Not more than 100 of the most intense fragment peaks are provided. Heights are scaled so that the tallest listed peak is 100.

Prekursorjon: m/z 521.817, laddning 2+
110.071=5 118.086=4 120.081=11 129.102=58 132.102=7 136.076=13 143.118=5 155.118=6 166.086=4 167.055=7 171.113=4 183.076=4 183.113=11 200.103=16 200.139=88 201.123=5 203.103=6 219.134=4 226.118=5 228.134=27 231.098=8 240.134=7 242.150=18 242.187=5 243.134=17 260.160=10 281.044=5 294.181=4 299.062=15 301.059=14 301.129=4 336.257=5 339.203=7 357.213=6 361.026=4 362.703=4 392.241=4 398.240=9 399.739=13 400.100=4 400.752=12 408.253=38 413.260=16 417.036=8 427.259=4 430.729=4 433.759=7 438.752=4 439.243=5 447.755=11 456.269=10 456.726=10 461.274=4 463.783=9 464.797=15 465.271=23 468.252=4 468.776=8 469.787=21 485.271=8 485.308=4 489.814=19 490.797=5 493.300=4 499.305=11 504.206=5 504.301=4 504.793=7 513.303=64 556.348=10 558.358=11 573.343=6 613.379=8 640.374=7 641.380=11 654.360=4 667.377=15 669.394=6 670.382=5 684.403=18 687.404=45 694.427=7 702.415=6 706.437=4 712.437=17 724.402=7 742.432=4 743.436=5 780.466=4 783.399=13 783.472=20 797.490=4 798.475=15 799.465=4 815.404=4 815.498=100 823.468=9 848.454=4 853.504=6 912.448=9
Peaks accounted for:
m/z 132.102: y(1)
m/z 143.118: int. VA-CO
m/z 171.113: int. VA
m/z 200.103: int. AQ
m/z 200.139: a(2)
m/z 228.134: b(2)
m/z 242.150: y(2)-H2O
m/z 242.187: int. LK
m/z 243.134: y(2)-NH3
m/z 260.160: y(2)
m/z 339.203: b(3)-NH3
m/z 357.213: int. EKV
m/z 392.241: b(7)++
m/z 399.739: y(7)-NH3++
m/z 408.253: y(7)++
m/z 447.755: b(8)-NH3++
m/z 456.269: b(8)++
m/z 464.797: y(8)++
m/z 485.271: b(4)
m/z 485.308: int. KEKV
m/z 513.303: prec-NH3++
m/z 558.358: y(5)
m/z 669.394: y(6)-H2O
m/z 670.382: y(6)-NH3
m/z 687.404: y(6)
m/z 694.427: b(6)-H2O
m/z 712.437: b(6)
m/z 783.472: b(7)
m/z 797.490: y(7)-H2O
m/z 798.475: y(7)-NH3
m/z 815.498: y(7)
Putative peptide: NLKEKVAQL (99%)
Modified residues: none
Molecular formula: C46H83N13O14
Intensity explained: 51%
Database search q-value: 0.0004
Species: Homo sapiens
Order not shown by the fragments: K5-V6

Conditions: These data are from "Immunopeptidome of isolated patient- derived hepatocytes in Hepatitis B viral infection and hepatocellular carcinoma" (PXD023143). The material is from Homo sapiens. Sample conditions: extract: HLA-I bound peptides (immunoprecipitation). Peptides analyzed as is, no protease digest. Spectra from Orbitrap Fusion Lumos, fragmentation method HCD.